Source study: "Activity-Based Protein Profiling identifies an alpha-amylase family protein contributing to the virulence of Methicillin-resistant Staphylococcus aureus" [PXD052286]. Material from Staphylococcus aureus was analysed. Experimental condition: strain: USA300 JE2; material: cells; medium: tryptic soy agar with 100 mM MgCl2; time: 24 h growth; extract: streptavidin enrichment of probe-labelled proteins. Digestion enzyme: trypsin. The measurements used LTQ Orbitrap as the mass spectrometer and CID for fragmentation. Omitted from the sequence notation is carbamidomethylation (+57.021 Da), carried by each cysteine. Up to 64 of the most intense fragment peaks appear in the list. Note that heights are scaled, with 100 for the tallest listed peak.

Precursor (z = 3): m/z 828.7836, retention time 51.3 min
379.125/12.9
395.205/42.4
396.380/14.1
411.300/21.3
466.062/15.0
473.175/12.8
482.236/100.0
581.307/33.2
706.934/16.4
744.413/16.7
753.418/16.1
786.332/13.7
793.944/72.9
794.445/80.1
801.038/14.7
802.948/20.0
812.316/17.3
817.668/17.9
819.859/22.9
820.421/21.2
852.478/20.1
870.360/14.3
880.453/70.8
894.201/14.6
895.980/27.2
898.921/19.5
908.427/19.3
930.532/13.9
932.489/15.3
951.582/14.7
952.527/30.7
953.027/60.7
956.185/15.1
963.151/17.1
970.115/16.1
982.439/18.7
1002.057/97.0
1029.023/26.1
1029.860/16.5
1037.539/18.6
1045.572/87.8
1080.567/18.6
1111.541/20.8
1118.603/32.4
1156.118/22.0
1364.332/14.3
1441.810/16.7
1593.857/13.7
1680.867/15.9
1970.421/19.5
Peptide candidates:
1. IAILPQSPEVADGLTVGELVSYGR (highly likely)
Modifications: none; Chemical formula: C111H182N28O36; Precursor mass error: +0.7 ppm; Observed mass: 2483.329 Da; Order not shown by the fragments: I1-L4, P5-L14, T15-V16, G17-L19, Y22-R24
Assignments:
y3: 395.205
b4: 411.300
y4: 482.236
y5: 581.307
y8: 880.453
y20-NH3²⁺: 1029.023
y20²⁺: 1037.539
y10: 1080.567